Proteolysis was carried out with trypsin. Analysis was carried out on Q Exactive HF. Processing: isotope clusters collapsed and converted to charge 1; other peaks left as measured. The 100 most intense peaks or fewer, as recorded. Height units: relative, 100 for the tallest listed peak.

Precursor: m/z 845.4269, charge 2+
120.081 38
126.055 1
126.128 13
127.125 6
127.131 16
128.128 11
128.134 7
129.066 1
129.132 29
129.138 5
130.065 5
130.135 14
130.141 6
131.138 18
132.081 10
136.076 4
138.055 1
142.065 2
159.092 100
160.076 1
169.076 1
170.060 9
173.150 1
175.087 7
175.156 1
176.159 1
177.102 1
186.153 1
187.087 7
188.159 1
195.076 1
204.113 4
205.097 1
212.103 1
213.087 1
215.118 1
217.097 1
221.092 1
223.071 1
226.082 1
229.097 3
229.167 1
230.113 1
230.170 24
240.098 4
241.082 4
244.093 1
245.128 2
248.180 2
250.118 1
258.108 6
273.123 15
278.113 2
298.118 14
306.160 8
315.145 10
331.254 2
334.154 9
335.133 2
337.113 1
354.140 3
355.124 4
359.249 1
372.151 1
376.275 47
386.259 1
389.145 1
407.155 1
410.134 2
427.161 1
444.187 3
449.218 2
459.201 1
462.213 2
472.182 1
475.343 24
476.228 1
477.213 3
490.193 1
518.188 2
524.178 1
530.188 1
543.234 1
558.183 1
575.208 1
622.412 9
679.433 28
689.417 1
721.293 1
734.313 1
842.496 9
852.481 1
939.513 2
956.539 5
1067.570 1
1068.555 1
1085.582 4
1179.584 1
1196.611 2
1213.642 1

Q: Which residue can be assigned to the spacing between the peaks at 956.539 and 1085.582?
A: The residue matching the gap of 129.043 is glutamate (E), residue mass 129.043.

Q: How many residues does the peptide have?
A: 11 residues long.

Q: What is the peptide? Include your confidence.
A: [+42.0106]-TFWQENYGFVK[+229.1629], 99%

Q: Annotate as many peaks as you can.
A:
m/z 120.081: immonium F
m/z 126.128: reporter ion
m/z 127.125: reporter ion
m/z 127.131: reporter ion
m/z 128.128: reporter ion
m/z 128.134: reporter ion
m/z 129.132: reporter ion
m/z 129.138: reporter ion
m/z 130.135: reporter ion
m/z 130.141: reporter ion
m/z 131.138: reporter ion
m/z 136.076: immonium Y
m/z 159.092: immonium W
m/z 177.102: internal GF-CO
m/z 205.097: internal GF
m/z 221.092: internal YG
m/z 226.082: internal EN-H2O
m/z 230.113: internal QE-CO
m/z 230.170: cleaved tag
m/z 240.098: internal QE-H2O
m/z 244.093: internal EN
m/z 250.118: internal NY-CO
m/z 258.108: internal QE
m/z 273.123: b2-H2O
m/z 278.113: internal NY
m/z 306.160: internal FW-CO
m/z 315.145: internal WQ
m/z 334.154: internal FW
m/z 335.133: internal NYG
m/z 354.140: internal QEN-H2O
m/z 359.249: y1-NH3
m/z 372.151: internal QEN
m/z 376.275: y1
m/z 389.145: internal ENY-H2O
m/z 407.155: internal ENY
m/z 444.187: internal WQE
m/z 449.218: a3
m/z 459.201: b3-H2O
m/z 462.213: internal FWQ
m/z 475.343: y2
m/z 477.213: b3
m/z 622.412: y3
m/z 679.433: y4
m/z 734.313: b5
m/z 842.496: y5
m/z 939.513: y6-NH3
m/z 956.539: y6
m/z 1067.570: y7-H2O
m/z 1068.555: y7-NH3
m/z 1085.582: y7
m/z 1196.611: y8-NH3
m/z 1213.642: y8

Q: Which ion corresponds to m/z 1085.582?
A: The identity of the m/z 1085.582 peak is y7: the last 7 residues (ENYGFVK), charge 1+.

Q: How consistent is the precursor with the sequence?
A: Calculated m/z 845.4274 implies an error of -0.5 ppm.